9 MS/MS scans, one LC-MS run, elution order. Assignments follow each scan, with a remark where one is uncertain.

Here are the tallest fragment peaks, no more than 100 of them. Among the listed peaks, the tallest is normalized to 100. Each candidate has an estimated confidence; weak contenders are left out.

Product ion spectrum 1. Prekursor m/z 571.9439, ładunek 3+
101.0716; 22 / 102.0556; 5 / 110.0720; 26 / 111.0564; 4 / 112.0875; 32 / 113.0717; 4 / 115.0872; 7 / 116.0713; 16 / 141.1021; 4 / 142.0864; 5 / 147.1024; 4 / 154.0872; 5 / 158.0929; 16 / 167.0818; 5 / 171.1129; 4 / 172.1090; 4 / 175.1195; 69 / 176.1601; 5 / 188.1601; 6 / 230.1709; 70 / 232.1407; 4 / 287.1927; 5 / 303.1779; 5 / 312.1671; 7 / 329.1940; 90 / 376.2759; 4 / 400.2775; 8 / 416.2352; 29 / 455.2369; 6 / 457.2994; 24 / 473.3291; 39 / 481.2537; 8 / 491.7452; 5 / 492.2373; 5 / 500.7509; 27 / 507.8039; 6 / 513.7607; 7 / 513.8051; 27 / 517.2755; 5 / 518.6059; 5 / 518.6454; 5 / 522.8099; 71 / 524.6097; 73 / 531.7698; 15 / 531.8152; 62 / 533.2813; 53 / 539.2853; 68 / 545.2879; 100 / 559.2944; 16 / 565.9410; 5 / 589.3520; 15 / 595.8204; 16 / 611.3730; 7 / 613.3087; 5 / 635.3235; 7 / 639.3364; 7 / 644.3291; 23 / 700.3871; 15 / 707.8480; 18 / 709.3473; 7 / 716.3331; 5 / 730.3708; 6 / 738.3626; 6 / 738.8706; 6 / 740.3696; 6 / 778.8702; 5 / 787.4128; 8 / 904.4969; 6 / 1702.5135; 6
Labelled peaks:
  101.0716 Imm-Q
  112.0875 Imm-R-NH3
  158.0929 y1-NH3
  175.1195 y1
  230.1709 whole tag
  232.1407 y2
  287.1927 b1
  312.1671 y3-NH3
  329.1940 y3
  400.2775 b2
  457.2994 b3
  539.2853 precursor-H3PO4+++
  559.2944 b9++
  565.9410 precursor-H2O+++
  644.3291 b11-H3PO4++
  700.3871 b5
  787.4128 b6
Call: [TMT6plex]-GLGDQSSSRTS[Phospho]PGR - very weak, 35%; else [TMT6plex]-GLGDQSSS[Phospho]RTSPGR - very weak, 25%; else [TMT6plex]-GLGDQSS[Phospho]SRTSPGR - very weak, 20%; else [TMT6plex]-GLGDQSSSRT[Phospho]SPGR - very weak, 10%
From protein: Sorbin and SH3 domain-containing protein 2 (Sorbs2, Q3UTJ2) | Location: 348-361 | Precursor neutral mass: 1712.810 Da

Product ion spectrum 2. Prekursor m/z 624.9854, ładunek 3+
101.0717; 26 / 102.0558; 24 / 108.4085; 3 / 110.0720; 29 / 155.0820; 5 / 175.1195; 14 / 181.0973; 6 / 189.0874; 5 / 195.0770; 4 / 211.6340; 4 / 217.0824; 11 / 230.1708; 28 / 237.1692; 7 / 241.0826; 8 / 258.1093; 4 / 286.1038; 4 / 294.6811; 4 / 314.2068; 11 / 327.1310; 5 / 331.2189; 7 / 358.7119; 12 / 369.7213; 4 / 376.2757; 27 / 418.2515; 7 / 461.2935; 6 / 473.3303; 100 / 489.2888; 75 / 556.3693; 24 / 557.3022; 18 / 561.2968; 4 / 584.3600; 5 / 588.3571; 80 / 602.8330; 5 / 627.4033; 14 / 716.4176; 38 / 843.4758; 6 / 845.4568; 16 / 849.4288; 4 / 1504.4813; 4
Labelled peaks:
  101.0717 Imm-Q
  102.0558 Imm-E
  189.0874 int ES-CO
  217.0824 int ES
  230.1708 whole tag
  237.1692 y2++
  258.1093 int QE
  314.2068 y4-H3PO4++
  331.2189 b1
  376.2757 y1
  418.2515 b2
  461.2935 a3
  473.3303 y2
  489.2888 b3
  556.3693 y3-H3PO4
  588.3571 b4
  627.4033 y4-H3PO4
  716.4176 b5
  843.4758 y6-H3PO4
  845.4568 b6
Call: [TMT6plex]-TSAVQESSEAT[Phospho]PK[TMT6plex] - very strong, 99%
Monoisotopic mass: 1871.9283 Da | From protein: Gamma-aminobutyric acid receptor subunit alpha-4 (Gabra4, Q9D6F4) | Location: 413-425 | Precursor neutral mass: 1871.934 Da | Order not shown by the fragments: S7-T11

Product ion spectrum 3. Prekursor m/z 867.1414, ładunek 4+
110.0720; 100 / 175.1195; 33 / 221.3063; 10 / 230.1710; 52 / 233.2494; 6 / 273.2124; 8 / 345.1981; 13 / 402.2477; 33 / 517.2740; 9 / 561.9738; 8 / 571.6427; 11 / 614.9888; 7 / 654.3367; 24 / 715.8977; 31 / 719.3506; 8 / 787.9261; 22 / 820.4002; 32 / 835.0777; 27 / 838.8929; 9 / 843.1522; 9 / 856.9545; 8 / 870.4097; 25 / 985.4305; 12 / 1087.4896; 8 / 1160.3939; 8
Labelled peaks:
  110.0720 Imm-H
  175.1195 y1
  230.1710 whole tag
  345.1981 b1
  402.2477 y3
  517.2740 y4
  654.3367 y5
  715.8977 b9++
  787.9261 b11++
  870.4097 y7
  985.4305 y8
Call: [TMT6plex]-DLEGNSLK[TMT6plex]DSGHEES[Phospho]DQTDSEHDVQR - weak, 45%; else [TMT6plex]-DLEGNSLK[TMT6plex]DSGHEESDQT[Phospho]DSEHDVQR - very weak, 35%; else [TMT6plex]-DLEGNSLK[TMT6plex]DS[Phospho]GHEESDQTDSEHDVQR - very weak, 5%
From protein: Protocadherin-19 (Pcdh19, Q80TF3) | Location: 898-923 | Precursor neutral mass: 3464.536 Da

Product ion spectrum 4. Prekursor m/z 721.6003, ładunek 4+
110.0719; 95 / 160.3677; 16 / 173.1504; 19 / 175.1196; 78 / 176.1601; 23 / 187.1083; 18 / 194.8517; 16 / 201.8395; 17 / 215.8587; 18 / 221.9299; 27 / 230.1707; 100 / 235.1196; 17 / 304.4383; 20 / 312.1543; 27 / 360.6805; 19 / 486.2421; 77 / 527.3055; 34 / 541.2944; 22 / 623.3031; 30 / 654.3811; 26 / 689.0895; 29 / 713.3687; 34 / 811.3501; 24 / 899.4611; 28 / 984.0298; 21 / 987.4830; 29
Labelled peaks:
  110.0719 Imm-H
  175.1196 y1
  187.1083 int VS
  230.1707 whole tag
  235.1196 int PH
  312.1543 y5++
  360.6805 y6++
  486.2421 y4
  527.3055 b3-H3PO4
  623.3031 y5
  713.3687 b5-H3PO4
  811.3501 b5
  899.4611 b7-H3PO4
  987.4830 y15++
Call: [TMT6plex]-S[Phospho]LDEGVSVEGEK[TMT6plex]EHEPHSSHR - strong, 90%
Monoisotopic mass: 2882.3602 Da | From protein: Voltage-dependent R-type calcium channel subunit alpha-1E (Cacna1e, Q61290) | Location: 948-968 | Precursor neutral mass: 2882.372 Da | Order not shown by the fragments: S1-G5, S7-E15, S18-H20

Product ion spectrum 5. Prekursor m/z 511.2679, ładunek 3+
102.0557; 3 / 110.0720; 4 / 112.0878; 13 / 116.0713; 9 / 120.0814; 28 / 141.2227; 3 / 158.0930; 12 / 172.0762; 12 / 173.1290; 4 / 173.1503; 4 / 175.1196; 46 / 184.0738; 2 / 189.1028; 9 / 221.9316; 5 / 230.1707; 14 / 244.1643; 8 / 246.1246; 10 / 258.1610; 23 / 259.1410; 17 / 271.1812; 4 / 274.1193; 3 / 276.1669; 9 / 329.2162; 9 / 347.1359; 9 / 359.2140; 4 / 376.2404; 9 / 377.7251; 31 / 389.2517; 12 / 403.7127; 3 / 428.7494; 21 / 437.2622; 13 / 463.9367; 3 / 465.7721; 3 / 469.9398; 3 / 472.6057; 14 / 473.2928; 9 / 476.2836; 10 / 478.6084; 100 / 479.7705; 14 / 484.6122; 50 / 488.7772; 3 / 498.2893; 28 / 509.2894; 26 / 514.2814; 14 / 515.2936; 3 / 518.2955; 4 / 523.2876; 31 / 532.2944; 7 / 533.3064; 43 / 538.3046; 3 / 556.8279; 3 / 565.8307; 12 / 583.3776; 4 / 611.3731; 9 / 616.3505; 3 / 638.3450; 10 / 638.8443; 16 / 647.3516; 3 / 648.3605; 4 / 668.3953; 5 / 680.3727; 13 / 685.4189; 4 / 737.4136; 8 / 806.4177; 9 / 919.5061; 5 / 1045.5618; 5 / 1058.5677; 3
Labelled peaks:
  102.0557 Imm-E
  112.0878 Imm-R-NH3
  120.0814 Imm-F
  158.0930 y1-NH3
  175.1196 y1
  230.1707 whole tag
  258.1610 b2++
  259.1410 y2-NH3
  276.1669 y2
  359.2140 b1
  377.7251 b5-H3PO4++
  389.2517 y3
  403.7127 y8-H3PO4++
  476.2836 y4
  478.6084 precursor-H3PO4+++
  479.7705 b7-H3PO4++
  498.2893 b2-NH3
  515.2936 y5-H2O
  523.2876 b8-H3PO4++
  533.3064 y5
  538.3046 y10-H3PO4++
  611.3731 b3-NH3
  668.3953 b4-NH3
  680.3727 y6
  685.4189 b4
  806.4177 y8-H3PO4
  919.5061 y9-H3PO4
  1045.5618 b8-H3PO4
Call: [TMT6plex]-ERLGS[Phospho]FGSITR - very strong, 99%
Monoisotopic mass: 1530.7758 Da | From protein: Filamin-C (Flnc, Q8VHX6) | Location: 2230-2240 | Precursor neutral mass: 1530.782 Da | Order not shown by the fragments: L3-G4

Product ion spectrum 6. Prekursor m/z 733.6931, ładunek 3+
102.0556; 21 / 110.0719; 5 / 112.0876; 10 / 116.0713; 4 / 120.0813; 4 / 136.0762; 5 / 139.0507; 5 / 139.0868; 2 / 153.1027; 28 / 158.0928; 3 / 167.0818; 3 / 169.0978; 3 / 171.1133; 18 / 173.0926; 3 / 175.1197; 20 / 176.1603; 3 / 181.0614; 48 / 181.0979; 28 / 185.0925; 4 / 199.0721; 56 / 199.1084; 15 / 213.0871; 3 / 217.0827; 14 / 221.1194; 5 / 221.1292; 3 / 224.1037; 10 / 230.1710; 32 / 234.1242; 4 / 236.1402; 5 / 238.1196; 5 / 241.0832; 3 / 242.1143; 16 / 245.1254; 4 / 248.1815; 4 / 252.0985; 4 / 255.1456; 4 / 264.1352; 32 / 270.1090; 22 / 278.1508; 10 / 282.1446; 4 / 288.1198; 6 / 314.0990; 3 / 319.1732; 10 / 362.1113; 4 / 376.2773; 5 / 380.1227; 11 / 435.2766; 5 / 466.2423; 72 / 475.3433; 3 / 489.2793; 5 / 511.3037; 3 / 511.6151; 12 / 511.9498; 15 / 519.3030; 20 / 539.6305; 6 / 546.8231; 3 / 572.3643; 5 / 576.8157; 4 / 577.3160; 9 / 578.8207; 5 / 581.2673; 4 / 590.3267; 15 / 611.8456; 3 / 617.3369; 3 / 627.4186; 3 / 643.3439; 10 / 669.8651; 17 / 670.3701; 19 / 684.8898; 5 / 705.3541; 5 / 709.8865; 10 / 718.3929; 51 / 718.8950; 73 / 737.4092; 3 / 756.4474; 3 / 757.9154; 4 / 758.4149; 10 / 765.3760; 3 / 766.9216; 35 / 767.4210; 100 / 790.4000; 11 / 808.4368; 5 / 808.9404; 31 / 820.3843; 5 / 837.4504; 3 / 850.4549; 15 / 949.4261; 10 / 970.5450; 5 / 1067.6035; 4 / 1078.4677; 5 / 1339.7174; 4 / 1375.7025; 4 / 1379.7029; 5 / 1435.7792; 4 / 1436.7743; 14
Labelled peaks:
  102.0556 a1
  112.0876 Imm-R-NH3
  120.0813 Imm-F
  158.0928 y1-NH3
  175.1197 y1
  199.0721 b2-H2O
  217.0827 b2
  230.1710 whole tag
  245.1254 y2-NH3
  264.1352 int PPS-H2O
  270.1090 b3-H2O
  282.1446 int PPS
  288.1198 b3
  362.1113 int PTT[Phospho]-H2O
  380.1227 int PTT[Phospho]
  466.2423 y4
  519.3030 y7++
  572.3643 int VDK[TMT6plex]
  576.8157 y8++
  581.2673 y5
  669.8651 y10++
  670.3701 y10++ iso1
  709.8865 y11-NH3++
  718.3929 y11++
  718.8950 y11++ iso1
  756.4474 int PSVDK[TMT6plex]
  757.9154 y12-H2O++
  766.9216 y12++
  808.4368 y13-H3PO4++
  1435.7792 y11
Call: [Acetyl]-SSAPTT[Phospho]PPSVDK[TMT6plex]VDGFSR - strong, 95%
Monoisotopic mass: 2198.0459 Da | From protein: Serine/threonine-protein phosphatase 2A 56 kDa regulatory subunit epsilon isoform (Ppp2r5e, Q61151) | Location: 2-19 | Precursor neutral mass: 2198.057 Da | Order not shown by the fragments: S1-S2, P4-T6, S9-V10, K12-V13, G15-S17

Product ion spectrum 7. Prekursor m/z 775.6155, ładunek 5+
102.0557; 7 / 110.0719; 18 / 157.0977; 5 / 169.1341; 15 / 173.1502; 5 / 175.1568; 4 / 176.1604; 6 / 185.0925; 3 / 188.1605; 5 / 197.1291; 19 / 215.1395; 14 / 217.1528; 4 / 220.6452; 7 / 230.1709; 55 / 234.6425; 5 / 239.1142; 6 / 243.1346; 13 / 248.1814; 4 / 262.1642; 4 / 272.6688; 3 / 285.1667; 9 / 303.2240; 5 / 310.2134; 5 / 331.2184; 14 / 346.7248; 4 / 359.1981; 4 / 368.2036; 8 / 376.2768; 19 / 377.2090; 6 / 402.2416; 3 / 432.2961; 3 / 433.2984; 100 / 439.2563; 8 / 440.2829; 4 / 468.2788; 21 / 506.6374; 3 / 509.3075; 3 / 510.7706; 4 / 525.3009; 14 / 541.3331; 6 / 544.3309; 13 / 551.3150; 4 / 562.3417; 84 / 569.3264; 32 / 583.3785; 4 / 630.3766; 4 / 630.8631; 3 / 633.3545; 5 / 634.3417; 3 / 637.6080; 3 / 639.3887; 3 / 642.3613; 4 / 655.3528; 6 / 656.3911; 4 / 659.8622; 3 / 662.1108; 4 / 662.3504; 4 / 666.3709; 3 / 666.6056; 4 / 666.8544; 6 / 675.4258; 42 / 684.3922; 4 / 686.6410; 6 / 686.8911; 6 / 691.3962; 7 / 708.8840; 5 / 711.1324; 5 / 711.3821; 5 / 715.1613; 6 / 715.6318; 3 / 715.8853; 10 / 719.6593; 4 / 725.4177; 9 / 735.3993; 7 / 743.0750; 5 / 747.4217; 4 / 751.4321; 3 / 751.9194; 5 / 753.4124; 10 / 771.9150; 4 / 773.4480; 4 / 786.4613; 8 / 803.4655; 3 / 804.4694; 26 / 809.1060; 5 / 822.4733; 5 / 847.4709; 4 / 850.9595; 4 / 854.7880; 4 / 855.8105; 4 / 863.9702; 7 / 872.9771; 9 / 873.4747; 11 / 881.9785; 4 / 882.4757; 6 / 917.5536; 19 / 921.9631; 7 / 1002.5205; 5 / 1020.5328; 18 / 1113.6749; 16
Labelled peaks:
  102.0557 Imm-E
  110.0719 Imm-H
  157.0977 int PS-CO
  169.1341 int PV-CO
  185.0925 int PS
  197.1291 int PV
  215.1395 int LE-CO
  217.1528 y2++
  230.1709 whole tag
  234.6425 b2++
  239.1142 int HT
  243.1346 int LE
  272.6688 y3-H2O++
  285.1667 b3++
  303.2240 a1
  310.2134 int PVL
  331.2184 b1
  368.2036 b5-H2O++
  376.2768 y1
  377.2090 b5++
  433.2984 y2
  439.2563 int PVLE
  440.2829 a2
  468.2788 b2
  510.7706 b8-H3PO4++
  541.3331 a3
  544.3309 y3-H2O
  551.3150 b3-H2O
  562.3417 y3
  569.3264 b3
  583.3785 int PQK[TMT6plex]
  656.3911 int PK[TMT6plex]SN
  675.4258 y4
  725.4177 a5
  735.3993 b5-H2O
  753.4124 b5
  786.4613 y5-H2O
  804.4694 y5
  917.5536 y6
  921.9631 b13-H3PO4++
  1020.5328 b8-H3PO4
  1113.6749 y8
Call: [TMT6plex]-THTPSPTS[Phospho]PK[TMT6plex]SNS[Phospho]PQK[TMT6plex]HTPVLELEGK[TMT6plex] - very weak, 25%; else [TMT6plex]-THTPSPTS[Phospho]PK[TMT6plex]SNSPQK[TMT6plex]HT[Phospho]PVLELEGK[TMT6plex] - very weak, 20%; else [TMT6plex]-THTPSPTSPK[TMT6plex]SNS[Phospho]PQK[TMT6plex]HT[Phospho]PVLELEGK[TMT6plex] - very weak, 20%; else [TMT6plex]-THTPSPTS[Phospho]PK[TMT6plex]S[Phospho]NSPQK[TMT6plex]HTPVLELEGK[TMT6plex] - very weak, 10%; else other - very weak, 25%
Precursor neutral mass: 3873.041 Da

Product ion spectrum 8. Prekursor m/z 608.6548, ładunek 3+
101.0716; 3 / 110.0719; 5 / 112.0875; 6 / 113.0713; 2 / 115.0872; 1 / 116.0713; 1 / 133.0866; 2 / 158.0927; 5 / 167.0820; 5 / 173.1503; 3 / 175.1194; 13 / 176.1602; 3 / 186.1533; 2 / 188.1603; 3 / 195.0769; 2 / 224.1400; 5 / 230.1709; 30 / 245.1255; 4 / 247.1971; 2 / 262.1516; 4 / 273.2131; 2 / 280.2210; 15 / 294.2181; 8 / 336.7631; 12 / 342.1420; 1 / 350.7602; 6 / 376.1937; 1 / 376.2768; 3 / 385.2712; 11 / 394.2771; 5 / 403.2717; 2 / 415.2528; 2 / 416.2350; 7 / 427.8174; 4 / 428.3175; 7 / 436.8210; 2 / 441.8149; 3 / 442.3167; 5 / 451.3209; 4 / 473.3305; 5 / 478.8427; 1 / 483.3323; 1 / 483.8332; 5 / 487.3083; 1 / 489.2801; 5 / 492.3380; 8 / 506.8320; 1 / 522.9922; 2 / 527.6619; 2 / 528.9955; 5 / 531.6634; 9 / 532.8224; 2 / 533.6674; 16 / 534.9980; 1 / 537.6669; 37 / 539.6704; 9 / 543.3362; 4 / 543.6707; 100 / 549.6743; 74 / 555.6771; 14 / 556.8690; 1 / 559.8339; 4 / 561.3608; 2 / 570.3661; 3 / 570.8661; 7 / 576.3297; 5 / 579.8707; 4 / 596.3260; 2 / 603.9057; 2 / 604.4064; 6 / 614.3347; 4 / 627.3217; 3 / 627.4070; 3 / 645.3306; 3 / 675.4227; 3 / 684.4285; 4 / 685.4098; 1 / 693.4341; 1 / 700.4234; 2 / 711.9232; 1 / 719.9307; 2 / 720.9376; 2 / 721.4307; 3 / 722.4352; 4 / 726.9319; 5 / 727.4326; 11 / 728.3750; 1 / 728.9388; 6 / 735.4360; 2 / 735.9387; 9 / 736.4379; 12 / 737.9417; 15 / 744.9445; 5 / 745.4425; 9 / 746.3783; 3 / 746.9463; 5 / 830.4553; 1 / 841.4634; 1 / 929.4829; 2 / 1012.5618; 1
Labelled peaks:
  112.0875 Imm-R-NH3
  158.0927 y1-NH3
  175.1194 y1
  230.1709 whole tag
  245.1255 y2-NH3
  262.1516 y2
  294.2181 b1++
  350.7602 b2++
  376.1937 y3
  385.2712 b3-H3PO4++
  441.8149 b4-H3PO4++
  489.2801 y4
  492.3380 b5-H3PO4++
  576.3297 b6-NH3++
  645.3306 y6-H3PO4
  746.3783 y7-H3PO4
Call: [TMT6plex]-K[TMT6plex]LS[Phospho]LTSS[Phospho]LNSR - weak, 50%; else [TMT6plex]-K[TMT6plex]LS[Phospho]LTS[Phospho]SLNSR - weak, 40%; else other - very weak, 10%
From protein: Ras-specific guanine nucleotide-releasing factor 2 (Rasgrf2, P70392) | Location: 743-753 | Precursor neutral mass: 1822.943 Da

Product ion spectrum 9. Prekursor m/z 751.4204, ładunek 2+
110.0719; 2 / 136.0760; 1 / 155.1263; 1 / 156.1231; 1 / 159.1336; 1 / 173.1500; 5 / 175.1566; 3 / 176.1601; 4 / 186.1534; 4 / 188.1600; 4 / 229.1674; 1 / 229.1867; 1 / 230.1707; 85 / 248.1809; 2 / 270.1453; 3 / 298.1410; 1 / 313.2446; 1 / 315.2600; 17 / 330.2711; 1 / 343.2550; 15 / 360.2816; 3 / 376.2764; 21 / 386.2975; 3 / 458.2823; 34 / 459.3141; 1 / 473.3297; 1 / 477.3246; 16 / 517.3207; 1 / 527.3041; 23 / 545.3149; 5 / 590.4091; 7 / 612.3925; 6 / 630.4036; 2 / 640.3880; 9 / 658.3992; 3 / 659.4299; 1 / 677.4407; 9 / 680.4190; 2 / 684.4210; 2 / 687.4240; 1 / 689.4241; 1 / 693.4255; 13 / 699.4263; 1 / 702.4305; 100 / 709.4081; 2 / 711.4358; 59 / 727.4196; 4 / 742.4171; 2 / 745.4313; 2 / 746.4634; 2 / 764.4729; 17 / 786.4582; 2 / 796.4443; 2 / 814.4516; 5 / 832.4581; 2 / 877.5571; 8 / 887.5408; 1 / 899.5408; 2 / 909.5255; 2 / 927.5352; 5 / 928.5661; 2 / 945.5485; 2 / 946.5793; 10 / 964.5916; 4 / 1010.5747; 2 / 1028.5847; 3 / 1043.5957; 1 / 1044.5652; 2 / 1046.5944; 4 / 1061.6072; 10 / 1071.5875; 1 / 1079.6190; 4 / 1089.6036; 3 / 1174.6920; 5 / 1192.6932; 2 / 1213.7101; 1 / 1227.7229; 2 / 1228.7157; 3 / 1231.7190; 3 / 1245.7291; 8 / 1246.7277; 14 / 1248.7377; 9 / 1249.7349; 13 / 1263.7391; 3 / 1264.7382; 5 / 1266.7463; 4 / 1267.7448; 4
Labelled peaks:
  230.1707 whole tag
  315.2600 a1
  343.2550 b1
  376.2764 y1
  458.2823 b2
  459.3141 y2-H2O
  477.3246 y2
  527.3041 b3-H3PO4
  590.4091 y3
  640.3880 b4-H3PO4
  659.4299 y4-H2O
  677.4407 y4
  702.4305 precursor-H3PO4++
  727.4196 b5-H3PO4
  742.4171 precursor-H2O++
  746.4634 y5-H2O
  764.4729 y5
  814.4516 b6-H3PO4
  877.5571 y6
  927.5352 b7-H3PO4
  946.5793 y7-H3PO4
  1028.5847 b8-H3PO4
  1044.5652 y7
  1061.6072 y8-H3PO4
Call: [TMT6plex]-IDS[Phospho]ISSLTK[TMT6plex] - strong, 90%; else [TMT6plex]-IDSIS[Phospho]SLTK[TMT6plex] - very weak, 5%
Monoisotopic mass: 1500.8206 Da | From protein: Reticulon-3 (Rtn3, Q9ES97) | Location: 750-758 | Precursor neutral mass: 1500.826 Da | Order not shown by the fragments: none

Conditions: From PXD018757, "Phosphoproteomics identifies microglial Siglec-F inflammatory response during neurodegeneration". This one is from Mus musculus. Phosphoproteomics of mouse models of neurodegeneration (CK-p25, 5XFAD, Tau P301S) in hippocampus and cortex, compared with wild-type or control mice. TMT-multiplexed peptides were enriched for phosphotyrosine, MAPK/CDK substrate motifs or global phosphopeptides. Urea lysis, trypsin digestion, TMT 6/10-plex labelling, pTyr IP plus IMAC, pSer/pThr motif IP, high-pH fractionation, Fe-NTA; nanoLC-MS/MS on Q Exactive Plus/HF-X Orbitrap, HCD. enzyme=trypsin. The experiment used HCD for fragmentation.